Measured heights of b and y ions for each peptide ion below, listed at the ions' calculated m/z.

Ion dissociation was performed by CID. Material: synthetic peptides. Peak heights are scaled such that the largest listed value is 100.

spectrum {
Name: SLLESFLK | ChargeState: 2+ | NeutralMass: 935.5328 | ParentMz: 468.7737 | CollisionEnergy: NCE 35
147.113, 2 y1
201.123, 32 b2
260.197, 2 y2
314.207, 10 b3
368.716, 12 y6 2+
407.265, 2 y3
425.258, 3 y7 2+
443.250, 5 b4
494.297, 12 y4
530.282, 1 b5
623.340, 35 y5
677.350, 1 b6
736.424, 100 y6
790.435, 6 b7
}

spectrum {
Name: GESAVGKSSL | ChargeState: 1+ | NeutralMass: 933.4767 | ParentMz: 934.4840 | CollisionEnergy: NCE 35
274.103, 2 b3
345.140, 6 b4
434.261, 18 y4
444.209, 36 b5
491.282, 66 y5
501.230, 17 b6
590.351, 28 y6
629.325, 29 b7
661.388, 15 y7
716.357, 100 b8
748.420, 50 y8
803.389, 52 b9
}

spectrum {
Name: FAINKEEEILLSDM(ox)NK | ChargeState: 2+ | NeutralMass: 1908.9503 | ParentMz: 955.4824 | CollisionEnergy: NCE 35
332.197, 2 b3
408.191, 25 y3
446.240, 7 b4
523.218, 19 y4
537.777, 1 b9 2+
539.776, 2 y9 2+
574.335, 11 b5
594.319, 2 b10 2+
610.250, 95 y5
668.819, 5 y11 2+
694.377, 2 b12 2+
703.377, 28 b6
723.334, 83 y6
732.866, 14 y12 2+
789.888, 42 y13 2+
825.408, 2 b14 2+
832.420, 27 b7
836.418, 97 y7
846.430, 44 y14 2+
882.430, 10 b15 2+
949.502, 1 y8
961.463, 9 b8
1074.547, 66 b9
1078.545, 40 y9
1187.631, 72 b10
1207.588, 58 y10
1300.715, 100 b11
1336.630, 81 y11
1387.747, 23 b12
1464.725, 20 y12
1502.774, 34 b13
1578.768, 15 y13
1649.809, 4 b14
1763.852, 3 b15
}

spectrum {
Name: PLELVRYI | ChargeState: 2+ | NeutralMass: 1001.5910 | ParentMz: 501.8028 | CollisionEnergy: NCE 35
211.144, 30 b2
295.165, 7 y2
332.213, 2 y5 2+
340.187, 24 b3
354.724, 9 b6 2+
436.255, 39 b7 2+
451.266, 21 y3
453.271, 21 b4
550.335, 37 y4
552.339, 7 b5
663.419, 41 y5
708.440, 9 b6
792.461, 100 y6
871.504, 8 b7
905.545, 11 y7
}

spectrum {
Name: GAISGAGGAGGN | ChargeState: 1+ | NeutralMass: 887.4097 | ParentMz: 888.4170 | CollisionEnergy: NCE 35
318.141, 1 y4
375.162, 6 y5
432.184, 42 y6
457.241, 7 b6
503.221, 15 y7
514.262, 17 b7
560.242, 49 y8
571.283, 18 b8
642.321, 89 b9
647.274, 100 y9
699.342, 42 b10
756.363, 65 b11
760.358, 50 y10
}

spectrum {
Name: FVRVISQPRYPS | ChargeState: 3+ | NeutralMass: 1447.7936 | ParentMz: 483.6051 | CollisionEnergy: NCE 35
203.103, 5 y2
247.144, 4 b2
251.660, 2 b4 2+
308.202, 10 b5 2+
310.164, 26 y5 2+
351.719, 16 b6 2+
366.166, 6 y3
374.193, 5 y6 2+
403.245, 7 b3
415.748, 48 b7 2+
417.709, 5 y7 2+
464.274, 9 b8 2+
474.251, 14 y8 2+
502.314, 4 b4
522.267, 2 y4
523.785, 4 y9 2+
542.325, 5 b9 2+
601.836, 33 y10 2+
615.398, 19 b5
619.320, 100 y5
623.856, 46 b10 2+
651.370, 4 y11 2+
672.383, 6 b11 2+
702.430, 7 b6
747.378, 4 y6
830.488, 12 b7
834.410, 3 y7
}

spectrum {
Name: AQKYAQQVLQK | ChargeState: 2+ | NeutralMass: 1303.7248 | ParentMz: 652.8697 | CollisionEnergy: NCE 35
200.103, 8 b2
275.171, 8 y2
328.198, 12 b3
372.224, 6 y6 2+
388.255, 18 y3
409.711, 6 b7 2+
459.246, 6 b8 2+
487.324, 63 y4
489.274, 4 y8 2+
491.261, 29 b4
515.788, 6 b9 2+
553.322, 80 y9 2+
562.298, 20 b5
579.817, 16 b10 2+
615.382, 31 y5
617.351, 35 y10 2+
690.357, 12 b6
743.441, 20 y6
814.478, 69 y7
818.416, 10 b7
917.484, 18 b8
977.541, 100 y8
1030.568, 22 b9
1105.636, 43 y9
1158.627, 24 b10
}

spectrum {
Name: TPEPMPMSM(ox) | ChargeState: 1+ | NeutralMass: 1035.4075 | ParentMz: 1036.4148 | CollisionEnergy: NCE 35
328.150, 1 b3
384.126, 1 y3
481.179, 100 y4
556.244, 31 b5
612.219, 6 y5
709.272, 99 y6
784.337, 20 b7
838.314, 11 y7
871.369, 25 b8
935.367, 7 y8
}

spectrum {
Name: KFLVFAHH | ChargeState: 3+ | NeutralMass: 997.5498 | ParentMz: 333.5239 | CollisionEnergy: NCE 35
147.071, 2 y2 2+
156.077, 29 y1
182.590, 14 y3 2+
244.665, 2 b4 2+
256.124, 90 y4 2+
276.171, 4 b2
293.136, 12 y2
305.658, 5 y5 2+
318.199, 3 b5 2+
353.718, 2 b6 2+
362.200, 8 y6 2+
364.173, 100 y3
389.255, 53 b3
422.247, 14 b7 2+
435.735, 54 y7 2+
488.323, 83 b4
511.241, 77 y4
610.310, 11 y5
635.392, 6 b5
}

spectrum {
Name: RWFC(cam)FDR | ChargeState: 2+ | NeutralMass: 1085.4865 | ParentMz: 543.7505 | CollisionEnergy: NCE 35
175.119, 29 y1
343.188, 3 b2
437.214, 2 y3
490.256, 8 b3
597.245, 3 y4
650.287, 10 b4
744.313, 13 y5
797.355, 10 b5
912.382, 100 b6
930.393, 34 y6
}

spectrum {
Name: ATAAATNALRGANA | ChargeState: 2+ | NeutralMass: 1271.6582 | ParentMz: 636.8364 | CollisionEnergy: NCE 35
204.098, 13 y2
244.129, 3 b3
315.166, 6 b4
332.156, 17 y4
386.203, 5 b5
471.262, 9 b10 2+
487.251, 4 b6
488.258, 19 y5
499.773, 28 b11 2+
515.275, 2 y11 2+
535.291, 67 b12 2+
592.313, 100 b13 2+
601.294, 30 b7
672.331, 10 b8
785.415, 11 b9
786.422, 11 y8
887.469, 9 y9
941.516, 67 b10
958.506, 5 y10
998.538, 6 b11
1029.544, 2 y11
1069.575, 78 b12
}